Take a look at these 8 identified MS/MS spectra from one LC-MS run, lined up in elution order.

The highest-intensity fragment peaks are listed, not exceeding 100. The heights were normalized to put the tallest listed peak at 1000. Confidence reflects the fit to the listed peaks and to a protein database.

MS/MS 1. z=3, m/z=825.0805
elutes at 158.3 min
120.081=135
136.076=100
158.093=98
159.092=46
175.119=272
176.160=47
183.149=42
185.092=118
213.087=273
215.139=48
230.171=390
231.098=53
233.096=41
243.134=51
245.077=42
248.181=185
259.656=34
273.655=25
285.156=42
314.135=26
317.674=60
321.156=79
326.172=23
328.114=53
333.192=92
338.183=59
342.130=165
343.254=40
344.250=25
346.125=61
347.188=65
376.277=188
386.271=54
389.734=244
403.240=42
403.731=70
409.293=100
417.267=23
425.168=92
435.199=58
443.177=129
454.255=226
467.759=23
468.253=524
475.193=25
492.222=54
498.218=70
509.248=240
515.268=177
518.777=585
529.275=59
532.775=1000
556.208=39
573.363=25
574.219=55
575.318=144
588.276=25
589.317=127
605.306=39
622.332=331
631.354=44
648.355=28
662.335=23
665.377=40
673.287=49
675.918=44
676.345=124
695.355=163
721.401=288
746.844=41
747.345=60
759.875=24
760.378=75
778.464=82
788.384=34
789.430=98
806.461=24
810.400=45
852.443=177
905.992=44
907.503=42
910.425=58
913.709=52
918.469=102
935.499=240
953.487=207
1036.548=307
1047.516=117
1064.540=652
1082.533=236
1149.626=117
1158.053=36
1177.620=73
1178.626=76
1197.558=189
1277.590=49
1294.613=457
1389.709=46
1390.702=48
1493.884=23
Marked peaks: F immonium at 120.081 | Y immonium at 136.076 | y1-NH3 at 158.093 | y1 at 175.119 | internal PD-CO at 185.092 | internal PD at 213.087 | internal IE-CO at 215.139 | intact tag at 230.171 | internal ET at 231.098 | internal TM at 233.096 | internal IE at 243.134 | internal DE at 245.077 | b2++ at 273.655 | internal IGN at 285.156 | y2-NH3 at 321.156 | internal IPD at 326.172 | internal DET-H2O at 328.114 | y2 at 338.183 | internal PDE at 342.130 | internal DET at 346.125 | b3++ at 347.188 | b1 at 386.271 | b4++ at 403.731 | y3-NH3 at 435.199 | internal PDET at 443.177 | b5++ at 468.253 | y4-NH3 at 492.222 | y4 at 509.248 | b2-NH3 at 529.275 | b6++ at 532.775 | internal PDETM at 574.219 | b7++ at 589.317 | y5-NH3 at 605.306 | y5 at 622.332 | a3 at 665.377 | internal PDETMV at 673.287 | b3-NH3 at 676.345 | b9++ at 695.355 | y6 at 721.401 | b10++ at 759.875 | b10++ isotope at 760.378 | a4 at 778.464 | b4-NH3 at 789.430 | b4 at 806.461 | b11++ at 810.400 | y7 at 852.443 | a5 at 907.503 | b5-NH3 at 918.469 | b5 at 935.499 | y8 at 953.487 | a6 at 1036.548 | b6-NH3 at 1047.516 | b6 at 1064.540 | y9 at 1082.533 | a7 at 1149.626 | b7 at 1177.620 | b7 isotope at 1178.626 | y10 at 1197.558 | y11-NH3 at 1277.590 | y11 at 1294.613 | b9 at 1389.709 | b9 isotope at 1390.702
Top candidate: [TMT6plex]-RC[Carbamidomethyl]FIEEIPDETMVIGNYR with an M+2 precursor
Conf.: secure, 99%
Matched intensity: 74%
Measured neutral mass: 2472.220 Da (M+2 peak)

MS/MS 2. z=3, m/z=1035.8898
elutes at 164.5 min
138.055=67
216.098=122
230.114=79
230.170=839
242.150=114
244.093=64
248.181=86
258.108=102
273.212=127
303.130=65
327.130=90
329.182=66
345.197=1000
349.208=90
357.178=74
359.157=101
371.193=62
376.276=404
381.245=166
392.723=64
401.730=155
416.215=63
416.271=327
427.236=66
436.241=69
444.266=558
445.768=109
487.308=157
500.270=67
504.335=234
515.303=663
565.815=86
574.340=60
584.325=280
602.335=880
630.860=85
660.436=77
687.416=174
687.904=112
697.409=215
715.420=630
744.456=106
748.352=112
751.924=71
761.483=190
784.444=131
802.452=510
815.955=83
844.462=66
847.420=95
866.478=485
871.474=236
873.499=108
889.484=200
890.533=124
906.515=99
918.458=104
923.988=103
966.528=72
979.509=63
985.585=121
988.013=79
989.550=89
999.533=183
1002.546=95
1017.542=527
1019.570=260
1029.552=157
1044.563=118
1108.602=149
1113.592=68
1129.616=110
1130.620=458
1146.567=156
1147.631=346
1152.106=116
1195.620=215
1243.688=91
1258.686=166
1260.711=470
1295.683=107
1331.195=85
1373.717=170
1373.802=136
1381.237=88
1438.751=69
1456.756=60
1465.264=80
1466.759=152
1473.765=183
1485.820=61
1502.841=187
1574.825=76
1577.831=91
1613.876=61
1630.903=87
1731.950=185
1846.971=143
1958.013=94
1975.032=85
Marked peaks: internal SQ at 216.098 | internal TQ at 230.114 | intact tag at 230.170 | internal QL at 242.150 | internal QD at 244.093 | internal QE at 258.108 | internal SSQ at 303.130 | internal SQL at 329.182 | b1 at 345.197 | internal LQD at 357.178 | internal TQE at 359.157 | internal QEL at 371.193 | y1 at 376.276 | y4++ at 381.245 | internal LSSQ at 416.215 | a2 at 416.271 | b2 at 444.266 | y5++ at 445.768 | a3 at 487.308 | y2 at 504.335 | b3 at 515.303 | a4 at 574.340 | b4-H2O at 584.325 | b4 at 602.335 | y8++ at 630.860 | y3 at 660.436 | b5-H2O at 697.409 | b5 at 715.420 | y4-NH3 at 744.456 | y10++ at 751.924 | y4 at 761.483 | b6-H2O at 784.444 | b6 at 802.452 | y11++ at 815.955 | y12++ at 866.478 | b7-H2O at 871.474 | y5-NH3 at 873.499 | b7 at 889.484 | y5 at 890.533 | y13++ at 923.988 | y14-NH3++ at 979.509 | y14++ at 988.013 | a8 at 989.550 | b8-H2O at 999.533 | y6-NH3 at 1002.546 | b8 at 1017.542 | y6 at 1019.570 | p-H2O+++ at 1029.552 | y15++ at 1044.563 | b9-NH3 at 1113.592 | y7-H2O at 1129.616 | b9 at 1130.620 | y7 at 1147.631 | y17++ at 1152.106 | y18++ at 1195.620 | y8-NH3 at 1243.688 | b10 at 1258.686 | y8 at 1260.711 | y20++ at 1295.683 | y21++ at 1331.195 | b11 at 1373.717 | y9 at 1373.802 | b12-H2O at 1456.756 | y10-NH3 at 1485.820 | y10 at 1502.841 | y11-NH3 at 1613.876 | y11 at 1630.903 | y12 at 1731.950 | y13 at 1846.971 | y14 at 1975.032
Top candidate: [TMT6plex]-DVASLSSQLQDTQELLQEETRQK[TMT6plex] with an M+1 precursor
Conf.: secure, 99%
Matched intensity: 83%
Measured neutral mass: 3104.648 Da (M+1 peak)

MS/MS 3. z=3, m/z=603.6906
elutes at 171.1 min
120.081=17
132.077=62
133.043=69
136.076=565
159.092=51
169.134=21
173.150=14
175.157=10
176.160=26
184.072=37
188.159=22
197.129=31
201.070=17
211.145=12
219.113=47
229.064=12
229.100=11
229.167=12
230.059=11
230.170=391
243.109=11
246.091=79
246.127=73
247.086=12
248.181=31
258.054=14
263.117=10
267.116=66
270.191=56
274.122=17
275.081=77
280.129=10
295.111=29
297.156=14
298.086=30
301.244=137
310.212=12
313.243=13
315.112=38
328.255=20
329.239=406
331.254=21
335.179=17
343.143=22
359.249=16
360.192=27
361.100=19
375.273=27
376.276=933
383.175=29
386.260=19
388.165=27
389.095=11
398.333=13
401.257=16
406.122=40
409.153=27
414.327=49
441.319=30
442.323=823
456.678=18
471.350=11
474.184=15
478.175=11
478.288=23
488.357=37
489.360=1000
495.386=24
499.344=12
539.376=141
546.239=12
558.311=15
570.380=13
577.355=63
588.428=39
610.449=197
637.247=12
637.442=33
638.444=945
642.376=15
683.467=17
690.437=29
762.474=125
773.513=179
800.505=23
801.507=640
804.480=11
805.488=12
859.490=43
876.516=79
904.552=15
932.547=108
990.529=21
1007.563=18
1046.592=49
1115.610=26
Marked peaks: C(cam) immonium at 133.043 | Y immonium at 136.076 | internal PV-CO at 169.134 | internal PV at 197.129 | internal LP at 211.145 | intact tag at 230.170 | internal MN at 246.091 | internal C[Carbamidomethyl]L-CO at 246.127 | internal NC[Carbamidomethyl]-CO at 247.086 | internal YM-CO at 267.116 | internal C[Carbamidomethyl]L at 274.122 | internal NC[Carbamidomethyl] at 275.081 | internal YM at 295.111 | a1 at 301.244 | internal LPV at 310.212 | b1 at 329.239 | y1-NH3 at 359.249 | internal PVY at 360.192 | y1 at 376.276 | internal NC[Carbamidomethyl]L at 388.165 | internal MNC[Carbamidomethyl] at 406.122 | internal YMN at 409.153 | a2 at 414.327 | b2 at 442.323 | y2-H2O at 471.350 | y2 at 489.360 | b3 at 539.376 | a4 at 610.449 | b4 at 638.444 | y4 at 762.474 | a5 at 773.513 | b5 at 801.507 | y5-NH3 at 859.490 | y5 at 876.516 | a6 at 904.552 | b6 at 932.547 | y6-NH3 at 990.529 | y6 at 1007.563 | b7 at 1046.592
Top candidate: [TMT6plex]-VLPVYMNC[Carbamidomethyl]LLK[TMT6plex] with an M+1 precursor
Conf.: secure, 99%
Matched intensity: 85%
Measured neutral mass: 1808.050 Da (M+1 peak)

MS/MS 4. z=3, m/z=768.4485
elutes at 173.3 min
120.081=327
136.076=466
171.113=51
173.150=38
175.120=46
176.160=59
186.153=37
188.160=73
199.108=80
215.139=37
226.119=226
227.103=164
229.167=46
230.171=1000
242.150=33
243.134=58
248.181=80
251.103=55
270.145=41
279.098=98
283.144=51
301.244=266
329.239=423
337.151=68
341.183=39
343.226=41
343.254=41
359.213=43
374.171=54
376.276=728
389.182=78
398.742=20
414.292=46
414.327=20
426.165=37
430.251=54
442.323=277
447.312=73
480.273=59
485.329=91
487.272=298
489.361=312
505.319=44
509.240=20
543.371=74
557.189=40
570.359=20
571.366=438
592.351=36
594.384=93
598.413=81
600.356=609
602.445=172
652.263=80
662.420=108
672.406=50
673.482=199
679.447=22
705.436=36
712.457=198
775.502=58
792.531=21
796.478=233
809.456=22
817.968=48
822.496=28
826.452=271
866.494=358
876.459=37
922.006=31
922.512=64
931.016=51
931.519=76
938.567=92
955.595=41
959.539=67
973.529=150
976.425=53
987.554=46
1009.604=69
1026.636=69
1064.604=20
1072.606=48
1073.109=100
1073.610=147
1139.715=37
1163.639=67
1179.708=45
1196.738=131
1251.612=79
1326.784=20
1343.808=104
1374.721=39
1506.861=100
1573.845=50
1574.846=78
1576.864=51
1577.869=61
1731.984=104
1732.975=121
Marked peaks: F immonium at 120.081 | Y immonium at 136.076 | internal GL at 171.113 | internal EP-CO at 199.108 | internal IE-CO at 215.139 | internal PQ at 226.119 | internal EP at 227.103 | intact tag at 230.171 | internal GLA at 242.150 | internal IE at 243.134 | a1 at 301.244 | b1 at 329.239 | y1 at 376.276 | internal PQY at 389.182 | a2 at 414.327 | b2 at 442.323 | a3 at 543.371 | y7++ at 570.359 | b3 at 571.366 | y3-NH3 at 662.420 | y9++ at 672.406 | y3 at 679.447 | y4-NH3 at 775.502 | y4 at 792.531 | b5 at 796.478 | y11-NH3++ at 809.456 | y11++ at 817.968 | y12++ at 866.494 | y13-H2O++ at 922.006 | y13-H2O++ isotope at 922.512 | y13++ at 931.016 | y13++ isotope at 931.519 | y5-NH3 at 938.567 | y5 at 955.595 | b6 at 959.539 | y14++ at 987.554 | y6-NH3 at 1009.604 | y6 at 1026.636 | y7 at 1139.715 | b8 at 1163.639 | y8-NH3 at 1179.708 | y8 at 1196.738 | y9-NH3 at 1326.784 | y9 at 1343.808 | y10 at 1506.861 | y12 at 1731.984 | y12 isotope at 1732.975
Top candidate: [TMT6plex]-VIEPQYFGLAYLFRK[TMT6plex] with an M+1 precursor
Conf.: secure, 99%
Matched intensity: 60%
Measured neutral mass: 2302.324 Da (M+1 peak)

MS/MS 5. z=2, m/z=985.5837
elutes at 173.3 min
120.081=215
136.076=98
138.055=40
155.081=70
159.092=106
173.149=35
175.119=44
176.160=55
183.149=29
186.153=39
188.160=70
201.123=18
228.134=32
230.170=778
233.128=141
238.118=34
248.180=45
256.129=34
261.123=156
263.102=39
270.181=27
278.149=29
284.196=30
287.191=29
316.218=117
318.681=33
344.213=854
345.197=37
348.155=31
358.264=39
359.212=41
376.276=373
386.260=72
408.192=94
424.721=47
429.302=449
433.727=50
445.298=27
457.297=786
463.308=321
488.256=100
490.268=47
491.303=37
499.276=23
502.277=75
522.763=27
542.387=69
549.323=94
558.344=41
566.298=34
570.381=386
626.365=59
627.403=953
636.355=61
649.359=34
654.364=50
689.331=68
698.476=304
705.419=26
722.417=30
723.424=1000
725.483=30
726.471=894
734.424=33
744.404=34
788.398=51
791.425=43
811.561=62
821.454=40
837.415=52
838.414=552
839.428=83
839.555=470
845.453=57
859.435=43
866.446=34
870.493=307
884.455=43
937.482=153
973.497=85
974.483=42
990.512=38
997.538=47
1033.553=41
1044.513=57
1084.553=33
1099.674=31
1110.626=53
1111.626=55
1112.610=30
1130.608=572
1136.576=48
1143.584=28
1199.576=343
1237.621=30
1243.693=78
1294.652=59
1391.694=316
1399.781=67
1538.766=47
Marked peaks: F immonium at 120.081 | Y immonium at 136.076 | intact tag at 230.170 | internal PY-CO at 233.128 | internal PY at 261.123 | internal IGV at 270.181 | internal IIG at 284.196 | a1 at 316.218 | b1 at 344.213 | internal PYS at 348.155 | y1-H2O at 358.264 | y1 at 376.276 | internal PYF at 408.192 | a2 at 429.302 | y2-H2O at 445.298 | b2 at 457.297 | y2 at 463.308 | a3 at 542.387 | b3 at 570.381 | y3 at 626.365 | b4 at 627.403 | a5 at 698.476 | y4-H2O at 705.419 | y4 at 723.424 | b5 at 726.471 | a6 at 811.561 | b6 at 839.555 | y5 at 870.493 | y6 at 1033.553 | b8 at 1099.674 | y7 at 1130.608 | y8 at 1243.693 | y10 at 1399.781
Top candidate: [TMT6plex]-NIIGVIPYFPYSK[TMT6plex] with an M+1 precursor
Conf.: secure, 99%
Matched intensity: 70%
Measured neutral mass: 1969.153 Da (M+1 peak)

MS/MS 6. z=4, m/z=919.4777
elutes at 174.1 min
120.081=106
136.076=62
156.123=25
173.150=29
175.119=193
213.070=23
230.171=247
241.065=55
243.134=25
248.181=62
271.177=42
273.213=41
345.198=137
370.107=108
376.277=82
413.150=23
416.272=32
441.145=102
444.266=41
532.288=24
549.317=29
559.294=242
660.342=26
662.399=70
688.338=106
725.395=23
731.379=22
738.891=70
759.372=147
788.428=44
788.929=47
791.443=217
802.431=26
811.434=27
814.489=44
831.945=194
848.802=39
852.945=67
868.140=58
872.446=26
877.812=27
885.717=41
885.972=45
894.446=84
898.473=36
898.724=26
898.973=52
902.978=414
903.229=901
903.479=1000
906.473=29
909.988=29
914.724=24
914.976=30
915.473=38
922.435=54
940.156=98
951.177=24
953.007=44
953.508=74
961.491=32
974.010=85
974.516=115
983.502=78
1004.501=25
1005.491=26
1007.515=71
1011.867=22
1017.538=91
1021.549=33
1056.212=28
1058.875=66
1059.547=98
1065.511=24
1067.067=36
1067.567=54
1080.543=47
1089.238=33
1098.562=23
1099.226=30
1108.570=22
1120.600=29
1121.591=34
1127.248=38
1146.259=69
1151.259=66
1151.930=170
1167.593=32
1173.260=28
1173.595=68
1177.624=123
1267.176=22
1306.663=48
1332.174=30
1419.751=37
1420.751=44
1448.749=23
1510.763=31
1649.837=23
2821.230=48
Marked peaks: F immonium at 120.081 | Y immonium at 136.076 | y1 at 175.119 | intact tag at 230.171 | y2-NH3 at 271.177 | b1 at 345.198 | a2 at 416.272 | b2 at 444.266 | y4-NH3 at 532.288 | y4 at 549.317 | b3 at 559.294 | a4 at 660.342 | y5 at 662.399 | b4 at 688.338 | a5 at 731.379 | b5 at 759.372 | y13++ at 788.428 | y13++ isotope at 788.929 | y6 at 791.443 | y14++ at 831.945 | a6 at 894.446 | p-CH4SO++++ at 902.978 | p-CH4SO++++ isotope at 903.229 | p-CH4SO++++ 2nd isotope at 903.479 | y7 at 906.473 | p-NH3++++ at 914.724 | p-NH3++++ isotope at 914.976 | b6 at 922.435 | y16++ at 953.007 | y16++ isotope at 953.508 | b21+++ at 961.491 | b22+++ at 1004.501 | y8 at 1007.515 | y17++ at 1017.538 | y18++ at 1067.067 | y18++ isotope at 1067.567 | y9 at 1120.600 | y10 at 1177.624 | y11 at 1306.663 | y12 at 1419.751 | y12 isotope at 1420.751 | y22-H2O++ at 1448.749
Top candidate: [TMT6plex]-DVDEAYM[Oxidation]NK[TMT6plex]VELESRLEGLTDEINFLR with an M+2 precursor
Conf.: secure, 98%
Matched intensity: 66%
Measured neutral mass: 3673.882 Da (M+2 peak)

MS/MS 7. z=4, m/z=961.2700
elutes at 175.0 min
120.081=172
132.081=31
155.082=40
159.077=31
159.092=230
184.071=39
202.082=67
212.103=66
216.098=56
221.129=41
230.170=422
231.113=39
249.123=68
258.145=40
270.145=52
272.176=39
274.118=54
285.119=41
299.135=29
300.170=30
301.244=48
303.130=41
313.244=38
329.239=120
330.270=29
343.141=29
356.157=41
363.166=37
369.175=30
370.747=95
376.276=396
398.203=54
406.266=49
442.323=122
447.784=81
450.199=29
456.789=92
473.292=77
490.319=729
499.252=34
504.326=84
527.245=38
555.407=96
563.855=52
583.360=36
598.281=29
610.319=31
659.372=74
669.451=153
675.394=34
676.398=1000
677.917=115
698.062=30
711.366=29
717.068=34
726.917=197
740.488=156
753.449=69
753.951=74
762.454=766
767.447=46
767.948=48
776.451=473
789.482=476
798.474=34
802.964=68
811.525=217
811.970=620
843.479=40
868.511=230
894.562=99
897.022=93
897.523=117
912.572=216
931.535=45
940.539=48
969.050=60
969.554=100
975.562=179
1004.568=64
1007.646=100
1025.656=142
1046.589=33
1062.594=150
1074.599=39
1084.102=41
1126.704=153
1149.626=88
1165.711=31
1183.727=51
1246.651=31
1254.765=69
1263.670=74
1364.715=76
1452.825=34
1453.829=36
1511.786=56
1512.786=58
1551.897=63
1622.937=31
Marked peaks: F immonium at 120.081 | internal TG at 159.077 | W immonium at 159.092 | internal NS-H2O at 184.071 | internal NS at 202.082 | internal TN at 216.098 | internal FT-CO at 221.129 | intact tag at 230.170 | internal FT-H2O at 231.113 | internal FT at 249.123 | internal LGS at 258.145 | internal WL-CO at 272.176 | internal SW at 274.118 | internal TNS-H2O at 285.119 | internal WL at 300.170 | a1 at 301.244 | internal TNS at 303.130 | b1 at 329.239 | internal FTN at 363.166 | y1 at 376.276 | b2 at 442.323 | internal FTNS at 450.199 | y2-NH3 at 473.292 | y2 at 490.319 | b3 at 555.407 | y3-NH3 at 659.372 | b4 at 669.451 | y3 at 676.398 | b5 at 740.488 | y4 at 789.482 | b6 at 811.525 | b7-H2O at 894.562 | b7 at 912.572 | y5 at 975.562 | b8-H2O at 1007.646 | b8 at 1025.656 | y6 at 1062.594 | b9 at 1126.704 | y7 at 1149.626 | b10-H2O at 1165.711 | b10 at 1183.727 | y8-NH3 at 1246.651 | b11 at 1254.765 | y8 at 1263.670 | y9 at 1364.715 | b13-CH4SO at 1452.825 | b13-CH4SO isotope at 1453.829 | y10 at 1511.786 | y10 isotope at 1512.786 | b14-CH4SO at 1551.897 | b15-CH4SO at 1622.937
Top candidate: [TMT6plex]-VILNAATLTGAM[Oxidation]DVALGSGATGVFTNSSWLWNK[TMT6plex] with an M+2 precursor
Conf.: secure, 99%
Matched intensity: 60%
Measured neutral mass: 3841.051 Da (M+2 peak)

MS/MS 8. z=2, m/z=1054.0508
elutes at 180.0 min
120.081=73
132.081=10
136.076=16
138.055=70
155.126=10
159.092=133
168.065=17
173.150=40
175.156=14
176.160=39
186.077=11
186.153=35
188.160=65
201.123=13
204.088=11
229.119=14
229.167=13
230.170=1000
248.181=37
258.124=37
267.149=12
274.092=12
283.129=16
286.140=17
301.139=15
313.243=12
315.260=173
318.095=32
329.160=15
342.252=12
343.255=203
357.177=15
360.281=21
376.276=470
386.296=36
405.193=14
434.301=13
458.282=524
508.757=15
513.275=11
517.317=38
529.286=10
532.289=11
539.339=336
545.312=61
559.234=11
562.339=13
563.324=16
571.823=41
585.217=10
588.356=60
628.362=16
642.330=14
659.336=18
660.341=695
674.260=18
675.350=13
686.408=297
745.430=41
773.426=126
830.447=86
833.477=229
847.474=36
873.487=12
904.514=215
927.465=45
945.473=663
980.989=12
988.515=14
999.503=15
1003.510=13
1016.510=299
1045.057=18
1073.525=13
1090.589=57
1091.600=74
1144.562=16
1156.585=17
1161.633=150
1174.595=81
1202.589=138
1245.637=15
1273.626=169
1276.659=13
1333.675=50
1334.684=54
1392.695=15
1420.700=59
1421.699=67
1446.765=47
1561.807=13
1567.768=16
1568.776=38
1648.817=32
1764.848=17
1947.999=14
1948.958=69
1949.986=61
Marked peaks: F immonium at 120.081 | Y immonium at 136.076 | W immonium at 159.092 | internal DL-CO at 201.123 | internal DL at 229.119 | intact tag at 230.170 | internal AW at 258.124 | internal DLG at 286.140 | a1 at 315.260 | internal DSD at 318.095 | internal AWA at 329.160 | b1 at 343.255 | internal LGDA at 357.177 | y1 at 376.276 | internal WAF at 405.193 | b2 at 458.282 | a3 at 517.317 | y2 at 539.339 | b3 at 545.312 | b4-H2O at 642.330 | b4 at 660.341 | y3 at 686.408 | a5 at 745.430 | b5 at 773.426 | b6 at 830.447 | y4 at 833.477 | y5 at 904.514 | b7-H2O at 927.465 | b7 at 945.473 | a8 at 988.515 | b8 at 1016.510 | y6 at 1090.589 | y6 isotope at 1091.600 | y7 at 1161.633 | a9 at 1174.595 | b9 at 1202.589 | a10 at 1245.637 | b10 at 1273.626 | y8 at 1276.659 | y9 at 1333.675 | y9 isotope at 1334.684 | a11 at 1392.695 | b11 at 1420.700 | b11 isotope at 1421.699 | y10 at 1446.765 | b12 at 1567.768 | b12 isotope at 1568.776 | y12 at 1648.817
Top candidate: [TMT6plex]-IDSDLGDAWAFFYK[TMT6plex] with an M+1 precursor
Conf.: secure, 99%
Matched intensity: 86%
Measured neutral mass: 2106.087 Da (M+1 peak)

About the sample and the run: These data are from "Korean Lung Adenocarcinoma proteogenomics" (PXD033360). Taxon: Homo sapiens. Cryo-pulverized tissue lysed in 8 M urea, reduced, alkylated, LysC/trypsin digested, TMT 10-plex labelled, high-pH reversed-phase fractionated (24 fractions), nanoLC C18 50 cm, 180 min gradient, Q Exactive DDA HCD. Sample conditions: material: lung tissue; clinical group: never-smoker lung adenocarcinoma without EGFR or ALK alteration; extract: tryptic peptides, high-pH reversed-phase fraction, global proteome; fraction: 8. Digestion of the proteins employed trypsin. MS instrument: Q Exactive | fragmentation: HCD.